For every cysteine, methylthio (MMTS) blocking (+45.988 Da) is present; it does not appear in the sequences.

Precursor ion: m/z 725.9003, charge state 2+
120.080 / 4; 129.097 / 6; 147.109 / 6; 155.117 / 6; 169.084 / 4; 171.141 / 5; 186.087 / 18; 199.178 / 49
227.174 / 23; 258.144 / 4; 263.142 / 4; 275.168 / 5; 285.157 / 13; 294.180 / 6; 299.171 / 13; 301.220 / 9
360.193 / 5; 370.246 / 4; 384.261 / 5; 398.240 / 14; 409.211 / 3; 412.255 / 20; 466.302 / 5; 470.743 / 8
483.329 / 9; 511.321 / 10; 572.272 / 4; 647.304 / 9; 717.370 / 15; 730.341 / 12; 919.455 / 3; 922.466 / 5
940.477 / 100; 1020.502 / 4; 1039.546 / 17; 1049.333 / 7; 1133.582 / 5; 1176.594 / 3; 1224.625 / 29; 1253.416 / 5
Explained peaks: F immonium = 120.080 | internal GQ = 186.087 | a2 = 199.178 | b2 = 227.174 | internal GQV = 285.157 | y2 = 294.180 | internal IGQ = 299.171 | a4 = 384.261 | internal IGQV = 398.240 | y3 = 409.211 | b4 = 412.255 | y8++ = 470.743 | a5 = 483.329 | b5 = 511.321 | y4 = 572.272 | internal PIGTYN[Deamidated] = 647.304 | y6 = 730.341 | y8-H2O = 922.466 | y8 = 940.477 | y9 = 1039.546 | y11 = 1224.625
Matches:
* LIGQVPIGTYN[Deamidated]FK	almost certain, 98%
Modified residues: deamidation on N11 | Elemental formula: C69H107N15O19 | Explained intensity: 78% | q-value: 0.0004 | Species: Heligmosomoides polygyrus | Observed mass: 1449.786 Da | Stretches of unproven order: G3-Q4, P6-I7, G8-T9, F12-K13

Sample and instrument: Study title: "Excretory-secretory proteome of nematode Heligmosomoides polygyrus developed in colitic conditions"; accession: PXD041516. This sample is of Heligmosomoides polygyrus bakeri origin. Sample conditions: material: excretory-secretory products; time: L4 stage (6 days post infection). Enzymatic digestion was performed using trypsin. Mass spectrometer used: LTQ Orbitrap Elite.